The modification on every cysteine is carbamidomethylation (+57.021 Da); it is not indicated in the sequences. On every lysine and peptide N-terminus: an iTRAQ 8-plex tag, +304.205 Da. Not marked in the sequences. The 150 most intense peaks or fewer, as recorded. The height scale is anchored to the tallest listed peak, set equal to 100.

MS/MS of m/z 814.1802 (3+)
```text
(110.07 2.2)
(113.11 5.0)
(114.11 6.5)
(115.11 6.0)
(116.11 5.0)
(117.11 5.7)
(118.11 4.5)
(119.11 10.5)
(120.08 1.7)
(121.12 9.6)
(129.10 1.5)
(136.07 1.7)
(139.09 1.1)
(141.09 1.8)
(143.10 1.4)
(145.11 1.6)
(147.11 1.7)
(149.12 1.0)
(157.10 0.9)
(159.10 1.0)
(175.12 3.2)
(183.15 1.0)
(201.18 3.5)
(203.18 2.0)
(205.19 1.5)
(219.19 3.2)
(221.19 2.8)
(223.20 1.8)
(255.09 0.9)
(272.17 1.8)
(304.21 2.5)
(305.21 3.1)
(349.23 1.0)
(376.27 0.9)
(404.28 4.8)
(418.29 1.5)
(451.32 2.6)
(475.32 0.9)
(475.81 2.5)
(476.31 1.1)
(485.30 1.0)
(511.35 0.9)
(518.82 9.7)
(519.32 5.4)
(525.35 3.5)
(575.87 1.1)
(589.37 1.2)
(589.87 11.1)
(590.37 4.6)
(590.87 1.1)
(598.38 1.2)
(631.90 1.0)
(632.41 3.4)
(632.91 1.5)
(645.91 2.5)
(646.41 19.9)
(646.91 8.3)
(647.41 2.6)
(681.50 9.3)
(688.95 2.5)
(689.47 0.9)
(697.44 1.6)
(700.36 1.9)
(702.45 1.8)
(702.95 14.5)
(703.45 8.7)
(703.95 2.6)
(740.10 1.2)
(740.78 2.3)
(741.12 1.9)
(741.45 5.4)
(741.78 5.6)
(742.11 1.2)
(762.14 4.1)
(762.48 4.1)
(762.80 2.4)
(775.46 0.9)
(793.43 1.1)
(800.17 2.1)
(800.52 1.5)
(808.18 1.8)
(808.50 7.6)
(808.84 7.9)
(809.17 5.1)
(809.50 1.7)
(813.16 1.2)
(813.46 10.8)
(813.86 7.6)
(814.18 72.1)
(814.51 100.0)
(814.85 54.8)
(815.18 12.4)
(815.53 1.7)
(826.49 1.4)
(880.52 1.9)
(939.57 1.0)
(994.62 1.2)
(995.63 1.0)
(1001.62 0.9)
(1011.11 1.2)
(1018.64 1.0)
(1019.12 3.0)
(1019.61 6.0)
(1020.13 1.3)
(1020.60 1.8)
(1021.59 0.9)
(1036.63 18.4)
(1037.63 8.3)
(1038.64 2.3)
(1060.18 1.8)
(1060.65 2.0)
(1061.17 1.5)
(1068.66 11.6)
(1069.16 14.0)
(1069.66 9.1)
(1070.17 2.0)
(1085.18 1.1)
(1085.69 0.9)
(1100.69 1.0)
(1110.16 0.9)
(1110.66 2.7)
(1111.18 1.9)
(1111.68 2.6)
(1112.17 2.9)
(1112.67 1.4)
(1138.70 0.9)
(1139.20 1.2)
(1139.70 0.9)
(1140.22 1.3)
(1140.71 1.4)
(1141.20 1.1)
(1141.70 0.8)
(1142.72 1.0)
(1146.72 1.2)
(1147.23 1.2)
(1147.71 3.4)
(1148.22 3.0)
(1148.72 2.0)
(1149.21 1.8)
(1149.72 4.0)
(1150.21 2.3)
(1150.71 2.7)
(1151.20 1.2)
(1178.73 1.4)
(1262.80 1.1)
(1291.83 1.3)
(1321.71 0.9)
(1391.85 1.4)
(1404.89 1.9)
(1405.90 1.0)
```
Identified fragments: y1 +R (175.12), y2 +P (272.17), y4 +GR (485.30), y5 +L (598.38), y6 +V (697.44), y6++ (349.23), y7 +E (826.49), y8 +L (939.57), y9 +P (1036.63), y9++ (518.82), y10 +I (1149.72), y11 +L (1262.80), y11++ (631.90), y12 +E (1391.85), y15++ +NKV (1019.12), b1 +V (404.28), b3++ +NK (475.81), b4++ +V (525.35), b5 +E (1178.73), b5++ (589.87), b6 +L (1291.83), b6++ (646.41), b7 +I (1404.89), b7++ (702.95), b14++ (1085.18), y9-NH3 (1019.61), prec-H2O+++ (808.18), prec-NH3+++ (808.50), prec+++ (814.18), int(NKVE) (775.46), reporter ion (113.11), reporter ion (114.11), reporter ion (115.11), reporter ion (116.11), reporter ion (117.11), reporter ion (118.11), reporter ion (119.11), reporter ion (121.12), b3++ 13C (476.31), y9++ 13C (519.32), b5++ 13C (590.37), b5++ 13C2 (590.87), b6++ 13C (646.91), b6++ 13C2 (647.41), b7++ 13C (703.45), b7++ 13C2 (703.95), prec-NH3+++ 13C (808.84), prec-NH3+++ 13C2 (809.17), prec-NH3+++ 13C3 (809.50), prec+++ 13C (814.51), prec+++ 13C2 (814.85), prec+++ 13C3 (815.18), y9 13C (1037.63), y9 13C2 (1038.64), y10 13C (1150.71)
Candidate: VNKVELIPLEVLGRPR
Match confidence: 0.99
Modifications: only the fixed ones
Error: +1.5 ppm
Bond coverage: 13 of 15
Taxon: Phaeodactylum tricornutum
Measured neutral mass: 2439.519 Da
Order not shown by the fragments: N2-K3, G13-R14

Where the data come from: Species sampled: Phaeodactylum tricornutum. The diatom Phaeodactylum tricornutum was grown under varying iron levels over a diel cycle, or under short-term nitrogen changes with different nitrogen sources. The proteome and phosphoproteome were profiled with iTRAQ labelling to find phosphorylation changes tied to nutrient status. Conditions of this sample: material: cells. Protein cleavage by trypsin. Source instrument: LTQ Orbitrap Velos.